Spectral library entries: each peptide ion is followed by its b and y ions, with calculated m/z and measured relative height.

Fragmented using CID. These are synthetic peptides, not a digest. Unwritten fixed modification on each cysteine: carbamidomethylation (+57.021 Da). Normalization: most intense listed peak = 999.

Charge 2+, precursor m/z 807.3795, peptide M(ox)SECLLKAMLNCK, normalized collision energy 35
<pre>
[307.143,182] "y(2)"
[364.117,182] "b(3)"
[421.186,182] "y(3)"
[489.267,91] "y(8)++"
[524.148,91] "b(4)"
[534.270,454] "y(4)"
[625.825,272] "y(10)++"
[637.232,182] "b(5)"
[665.311,454] "y(5)"
[690.346,363] "y(11)++"
[733.862,272] "y(12)++"
[736.348,999] "y(6)"
[750.316,272] "b(6)"
[864.443,818] "y(7)"
[878.411,91] "b(7)"
[949.448,182] "b(8)"
[977.527,454] "y(8)"
[1080.489,363] "b(9)"
[1090.611,272] "y(9)"
[1193.573,272] "b(10)"
[1250.642,272] "y(10)"
[1307.616,91] "b(11)"
[1467.646,91] "b(12)"
</pre>

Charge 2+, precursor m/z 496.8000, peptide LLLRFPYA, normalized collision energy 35
<pre>
[227.175,300] "b(2)"
[253.118,20] "y(2)"
[327.174,10] "y(5)++"
[340.259,40] "b(3)"
[350.171,140] "y(3)"
[370.745,200] "b(6)++"
[383.716,30] "y(6)++"
[440.258,30] "y(7)++"
[452.276,999] "b(7)++"
[497.239,10] "y(4)"
[643.429,150] "b(5)"
[653.341,120] "y(5)"
[740.482,20] "b(6)"
[766.425,949] "y(6)"
[879.509,30] "y(7)"
[903.545,60] "b(7)"
</pre>

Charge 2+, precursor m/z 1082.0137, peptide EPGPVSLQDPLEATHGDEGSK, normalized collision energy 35
<pre>
[420.209,74] "y(4)"
[480.245,19] "b(5)"
[515.725,74] "y(10)++"
[535.236,37] "y(5)"
[592.257,148] "y(6)"
[680.361,37] "b(7)"
[729.316,92] "y(7)"
[798.879,55] "y(15)++"
[808.420,37] "b(8)"
[830.364,111] "y(8)"
[842.395,130] "y(16)++"
[901.401,204] "y(9)"
[923.447,240] "b(9)"
[936.934,37] "b(18)++"
[940.455,130] "y(18)++"
[968.966,703] "y(19)++"
[1008.961,92] "b(20)++"
[1017.492,407] "y(20)++"
[1020.500,19] "b(10)"
[1030.444,74] "y(10)"
[1240.580,999] "y(12)"
[1262.626,37] "b(12)"
[1355.607,185] "y(13)"
[1483.666,92] "y(14)"
[1596.750,55] "y(15)"
[1683.782,92] "y(16)"
[1743.818,19] "b(17)"
</pre>

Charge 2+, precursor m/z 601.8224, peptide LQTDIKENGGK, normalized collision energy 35
<pre>
[204.134,100] "y(2)"
[242.150,340] "b(2)"
[252.624,20] "y(5)++"
[261.156,999] "y(3)"
[316.672,20] "y(6)++"
[343.198,90] "b(3)"
[373.214,50] "y(7)++"
[375.199,400] "y(4)"
[414.727,50] "b(7)++"
[430.727,30] "y(8)++"
[458.225,100] "b(4)"
[471.748,360] "b(8)++"
[481.251,80] "y(9)++"
[500.259,90] "b(9)++"
[504.241,330] "y(5)"
[528.770,430] "b(10)++"
[545.280,470] "y(10)++"
[571.309,150] "b(5)"
[632.336,110] "y(6)"
[699.404,490] "b(6)"
[745.420,70] "y(7)"
[828.446,649] "b(7)"
[860.447,40] "y(8)"
[942.489,460] "b(8)"
[961.495,719] "y(9)"
[999.511,60] "b(9)"
[1056.532,220] "b(10)"
</pre>

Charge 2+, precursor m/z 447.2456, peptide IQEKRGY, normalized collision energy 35
<pre>
[182.081,30] "y(1)"
[239.103,20] "y(2)"
[242.150,240] "b(2)"
[326.674,20] "y(5)++"
[328.198,50] "b(5)++"
[356.709,50] "b(6)++"
[371.193,100] "b(3)"
[390.704,320] "y(6)++"
[395.204,110] "y(3)"
[523.299,270] "y(4)"
[652.341,999] "y(5)"
[655.389,10] "b(5)"
[712.410,10] "b(6)"
[780.400,70] "y(6)"
</pre>

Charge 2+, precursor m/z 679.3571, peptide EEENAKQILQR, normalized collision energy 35
<pre>
[259.092,40] "b(2)"
[303.178,500] "y(2)"
[388.135,50] "b(3)"
[415.188,20] "b(7)++"
[416.262,939] "y(3)"
[428.772,20] "y(7)++"
[471.730,50] "b(8)++"
[485.793,250] "y(8)++"
[502.178,20] "b(4)"
[528.272,30] "b(9)++"
[529.346,589] "y(4)"
[550.315,340] "y(9)++"
[573.215,629] "b(5)"
[592.301,30] "b(10)++"
[614.836,100] "y(10)++"
[657.404,999] "y(5)"
[701.310,130] "b(6)"
[785.499,50] "y(6)"
[829.369,90] "b(7)"
[942.453,220] "b(8)"
[970.579,220] "y(8)"
[1055.537,240] "b(9)"
[1099.622,90] "y(9)"
[1183.595,190] "b(10)"
[1228.664,10] "y(10)"
</pre>

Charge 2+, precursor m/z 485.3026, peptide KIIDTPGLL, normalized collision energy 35
<pre>
[242.186,70] "b(2)"
[245.186,50] "y(2)"
[355.270,260] "b(3)"
[363.213,10] "b(7)++"
[399.260,480] "y(4)"
[419.755,729] "b(8)++"
[470.297,290] "b(4)"
[500.308,180] "y(5)"
[571.345,390] "b(5)"
[615.335,180] "y(6)"
[668.398,30] "b(6)"
[725.419,210] "b(7)"
[728.419,140] "y(7)"
[838.503,999] "b(8)"
[841.503,30] "y(8)"
</pre>

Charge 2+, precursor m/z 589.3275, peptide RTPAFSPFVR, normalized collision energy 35
<pre>
[175.119,260] "y(1)"
[258.156,160] "b(2)"
[274.187,50] "y(2)"
[303.174,20] "y(5)++"
[330.677,30] "b(6)++"
[355.209,10] "b(3)"
[379.203,70] "b(7)++"
[412.227,10] "y(7)++"
[421.256,20] "y(3)"
[426.246,70] "b(4)"
[452.737,50] "b(8)++"
[460.753,160] "y(8)++"
[502.272,130] "b(9)++"
[511.277,100] "y(9)++"
[518.309,190] "y(4)"
[573.314,220] "b(5)"
[605.341,140] "y(5)"
[660.346,350] "b(6)"
[752.409,210] "y(6)"
[757.399,20] "b(7)"
[823.446,110] "y(7)"
[904.468,509] "b(8)"
[920.499,999] "y(8)"
[1003.536,659] "b(9)"
[1021.547,669] "y(9)"
</pre>

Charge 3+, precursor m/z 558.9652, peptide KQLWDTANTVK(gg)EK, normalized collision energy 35
<pre>
[257.161,30] "b(2)"
[259.650,20] "y(3)++"
[276.155,90] "y(2)"
[309.184,40] "y(4)++"
[359.708,100] "y(5)++"
[370.245,140] "b(3)"
[386.703,120] "b(6)++"
[416.730,290] "y(6)++"
[422.222,110] "b(7)++"
[452.248,70] "y(7)++"
[479.243,110] "b(8)++"
[502.772,160] "y(8)++"
[518.293,999] "y(3)"
[529.767,480] "b(9)++"
[579.301,80] "b(10)++"
[617.362,609] "y(4)"
[653.325,70] "y(10)++"
[671.351,300] "b(5)"
[700.370,180] "b(11)++"
[709.867,90] "y(11)++"
[718.409,310] "y(5)"
[764.891,430] "b(12)++"
[772.399,270] "b(6)"
[773.897,220] "y(12)++"
[832.452,430] "y(6)"
[843.436,400] "b(7)"
[903.489,40] "y(7)"
[957.479,150] "b(8)"
[1004.537,10] "y(8)"
[1058.526,50] "b(9)"
[1157.595,30] "b(10)"
</pre>

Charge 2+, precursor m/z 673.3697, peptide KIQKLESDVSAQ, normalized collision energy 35
<pre>
[218.114,100] "y(2)"
[242.186,40] "b(2)"
[305.146,140] "y(3)"
[370.245,140] "b(3)"
[370.737,50] "b(6)++"
[404.214,150] "y(4)"
[414.253,70] "b(7)++"
[471.766,60] "b(8)++"
[498.340,210] "b(4)"
[519.241,50] "y(5)"
[521.301,90] "b(9)++"
[552.780,30] "y(10)++"
[564.817,160] "b(10)++"
[600.335,999] "b(11)++"
[606.273,170] "y(6)"
[609.322,230] "y(11)++"
[611.424,290] "b(5)"
[735.316,110] "y(7)"
[740.466,370] "b(6)"
[827.499,130] "b(7)"
[848.400,100] "y(8)"
[942.525,360] "b(8)"
[976.495,130] "y(9)"
[1041.594,739] "b(9)"
[1104.553,130] "y(10)"
[1128.626,360] "b(10)"
[1199.663,689] "b(11)"
[1217.637,150] "y(11)"
</pre>